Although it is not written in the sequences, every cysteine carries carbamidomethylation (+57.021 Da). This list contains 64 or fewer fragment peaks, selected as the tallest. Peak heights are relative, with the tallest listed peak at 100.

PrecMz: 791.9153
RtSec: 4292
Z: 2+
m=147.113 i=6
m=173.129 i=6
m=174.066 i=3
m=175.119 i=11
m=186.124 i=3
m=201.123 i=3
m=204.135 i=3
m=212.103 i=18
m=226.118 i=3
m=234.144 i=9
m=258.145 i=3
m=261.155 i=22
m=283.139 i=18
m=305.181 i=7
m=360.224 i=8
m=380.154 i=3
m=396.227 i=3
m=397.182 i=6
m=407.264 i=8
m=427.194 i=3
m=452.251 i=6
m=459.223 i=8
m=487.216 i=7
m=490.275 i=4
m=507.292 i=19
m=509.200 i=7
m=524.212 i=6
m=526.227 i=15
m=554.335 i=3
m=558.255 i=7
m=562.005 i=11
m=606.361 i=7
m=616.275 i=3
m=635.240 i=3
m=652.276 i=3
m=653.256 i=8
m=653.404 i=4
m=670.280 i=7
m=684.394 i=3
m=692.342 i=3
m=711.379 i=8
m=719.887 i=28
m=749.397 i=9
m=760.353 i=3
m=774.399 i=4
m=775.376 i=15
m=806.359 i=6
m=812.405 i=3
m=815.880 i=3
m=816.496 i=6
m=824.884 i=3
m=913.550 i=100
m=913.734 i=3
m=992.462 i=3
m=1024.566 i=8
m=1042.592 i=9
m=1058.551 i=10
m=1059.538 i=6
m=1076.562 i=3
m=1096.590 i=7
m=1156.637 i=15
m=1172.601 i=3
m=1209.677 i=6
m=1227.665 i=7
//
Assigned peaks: y2 = 204.135 | y3 = 261.155 | y4 = 360.224 | y5 = 507.292 | y6 = 606.361 | y8 = 816.496 | y9 = 913.550 | y10 = 1042.592 | y11 = 1156.637 | y12 = 1227.665 | y14(2+) = 719.887 | b5 = 427.194 | b7 = 670.280 | y2-18 = 186.124 | y14-17(2+) = 711.379 | b6-17 = 524.212 | b7-17 = 653.256 | internal PN = 212.103 | internal PNA = 283.139 | internal PNAN = 397.182 | internal PPLV = 407.264 | internal PNANE = 526.227 | internal PPLVF = 554.335 | internal PPLVFV = 653.404
Best candidate: GSPNANEPPLVFVGKG (0.99)
Modifications: none; Chemical formula: C71H111N19O22; Monoisotopic mass: 1581.8151 Da; Precursor error: +0.6 ppm; Explained intensity: 60%; Organism: Homo sapiens

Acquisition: This sample is of Homo sapiens origin. Sample conditions: strain: NB4; material: cells; medium: RPMI-1640; method: label-free nanoLC-MS/MS, Q Exactive, Top10 HCD. Fragmented using HCD.